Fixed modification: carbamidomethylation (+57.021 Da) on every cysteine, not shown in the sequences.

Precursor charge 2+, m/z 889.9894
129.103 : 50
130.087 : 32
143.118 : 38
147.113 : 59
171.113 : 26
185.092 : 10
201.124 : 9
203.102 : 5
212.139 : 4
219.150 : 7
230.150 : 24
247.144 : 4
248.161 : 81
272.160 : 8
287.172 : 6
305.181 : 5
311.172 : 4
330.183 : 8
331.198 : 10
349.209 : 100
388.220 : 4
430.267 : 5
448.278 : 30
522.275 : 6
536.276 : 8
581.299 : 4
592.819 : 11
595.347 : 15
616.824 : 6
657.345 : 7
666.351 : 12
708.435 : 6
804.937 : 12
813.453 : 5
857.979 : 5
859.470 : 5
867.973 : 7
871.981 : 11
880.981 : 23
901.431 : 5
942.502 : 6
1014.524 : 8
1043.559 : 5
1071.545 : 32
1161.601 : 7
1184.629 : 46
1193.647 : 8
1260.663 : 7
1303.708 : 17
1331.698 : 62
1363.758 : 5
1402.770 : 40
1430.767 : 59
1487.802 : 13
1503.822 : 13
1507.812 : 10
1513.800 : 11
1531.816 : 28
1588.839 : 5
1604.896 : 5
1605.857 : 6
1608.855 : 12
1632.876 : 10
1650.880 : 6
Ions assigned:
147.113  y1 +K
248.161  y2 +T
349.209  y3 +T
448.278  y4 +V
595.347  y5 +F
708.435  y6 +L
1193.647  y10
1363.758  y12 +GI
1507.812  y14 +GS
1608.855  y15 +T
804.937  y15++
171.113  b2 +AV
272.160  b3 +T
813.453  b9
942.502  b10 +E
1071.545  b11 +E
536.276  b11++
1184.629  b12 +L
592.819  b12++
1331.698  b13 +F
666.351  b13++
1430.767  b14 +V
1531.816  b15 +T
1632.876  b16 +T
129.103  y1-H2O
130.087  y1-NH3
230.150  y2-H2O
331.198  y3-H2O
430.267  y4-H2O
311.172  b4-H2O
1513.800  b15-H2O
143.118  a2
1303.708  a13
1402.770  a14
1503.822  a15
880.981  precursor-H2O++
185.092  int(TT-H2O)
201.124  int(VT)
203.102  int(TT)
219.150  int(FV-CO)
247.144  int(FV)
Possible sequences:
  AVTGSGIAREELFVTTK (0.99)
Calculated monoisotopic mass: 1777.9574 Da; Mass error: +3.8 ppm; Matched intensity: 87%; Neutral mass: 1777.964 Da; Residues the ladder does not order: A1-V2, G4-S5, G6-I7, A8-R9

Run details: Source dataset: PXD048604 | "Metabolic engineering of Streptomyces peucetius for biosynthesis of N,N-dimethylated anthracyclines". The origin of the sample is Streptomyces peucetius subsp. caesius. The digestion used trypsin. Data were collected with HCD fragmentation on Q Exactive HF.